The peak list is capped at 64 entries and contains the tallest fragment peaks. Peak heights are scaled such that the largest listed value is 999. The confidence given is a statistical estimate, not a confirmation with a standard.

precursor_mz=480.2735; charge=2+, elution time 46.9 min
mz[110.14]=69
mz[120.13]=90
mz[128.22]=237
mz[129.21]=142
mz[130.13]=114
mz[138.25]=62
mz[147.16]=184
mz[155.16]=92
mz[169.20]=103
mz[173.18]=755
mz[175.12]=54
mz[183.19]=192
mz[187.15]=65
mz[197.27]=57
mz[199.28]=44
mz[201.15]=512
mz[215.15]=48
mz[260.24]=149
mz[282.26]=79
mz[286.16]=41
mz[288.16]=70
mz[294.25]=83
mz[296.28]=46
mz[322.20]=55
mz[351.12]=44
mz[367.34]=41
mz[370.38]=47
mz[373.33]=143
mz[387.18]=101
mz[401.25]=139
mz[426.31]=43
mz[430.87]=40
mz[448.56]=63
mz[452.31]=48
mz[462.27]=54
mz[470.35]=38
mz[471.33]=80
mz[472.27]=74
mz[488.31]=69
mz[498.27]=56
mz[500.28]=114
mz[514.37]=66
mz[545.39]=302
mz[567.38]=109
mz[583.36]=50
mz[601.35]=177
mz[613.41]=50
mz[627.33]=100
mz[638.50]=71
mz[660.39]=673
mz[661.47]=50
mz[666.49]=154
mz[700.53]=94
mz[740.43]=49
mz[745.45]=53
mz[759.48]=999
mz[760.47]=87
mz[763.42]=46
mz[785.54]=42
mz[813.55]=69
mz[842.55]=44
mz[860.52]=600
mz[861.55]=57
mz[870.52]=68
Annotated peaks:
y1 +K	147.16
y2 +I	260.24
y3 +I	373.33
y4 +D	488.31
y5 +G	545.39
y6 +D	660.39
y7 +V	759.48
y8 +T	860.52
y8^2	430.87
b2 +VT	201.15
b7	700.53
b8 +I	813.55
y4-H2O	470.35
y8-H2O	842.55
b2-H2O	183.19
b3-H2O	282.26
a2	173.18
y6+i	661.47
y7+i	760.47
y8+i	861.55
First choice: VTVDGDIIK
Confidence: confident, 99%
Bond coverage: 8 of 8
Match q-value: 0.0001
Neutral mass: 958.532 Da

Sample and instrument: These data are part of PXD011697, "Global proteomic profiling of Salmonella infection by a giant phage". Experimental condition: organism: Salmonella enterica serovar Typhimurium; material: cells; medium: M9CA medium with glucose. Enzymatic digestion was performed using trypsin. Mass spectrometer used: Orbitrap Fusion Lumos. MS2 resolution: low (0.5 m/z tolerance).